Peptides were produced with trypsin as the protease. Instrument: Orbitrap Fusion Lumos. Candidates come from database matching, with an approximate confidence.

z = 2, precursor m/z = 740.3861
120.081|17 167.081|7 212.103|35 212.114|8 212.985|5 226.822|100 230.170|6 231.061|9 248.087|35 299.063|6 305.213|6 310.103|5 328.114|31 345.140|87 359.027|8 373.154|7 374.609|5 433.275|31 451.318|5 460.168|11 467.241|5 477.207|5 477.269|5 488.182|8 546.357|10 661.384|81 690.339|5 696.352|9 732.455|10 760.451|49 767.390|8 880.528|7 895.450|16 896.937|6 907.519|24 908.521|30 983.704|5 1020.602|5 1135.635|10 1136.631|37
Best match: (+304.21)-QLDVFLDPND (confident, 99%)
PTMs: a TMTpro tag on the N-terminus
Theoretical neutral mass: 1478.7578 Da
Error: -0.1 ppm
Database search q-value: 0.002
Measured neutral mass: 1478.758 Da
Cleavage: one end was not made by the enzyme
Order not shown by the fragments: N9-D10
Peak assignments:
mz,ion
120.081,F immonium
212.103,internal PN
231.061,y2-NH3
248.087,y2
305.213,tag ion
328.114,y3-NH3
345.140,y3
433.275,b1
460.168,y4
546.357,b2
661.384,b3
732.455,a4
760.451,b4
907.519,b5
1020.602,b6
1135.635,b7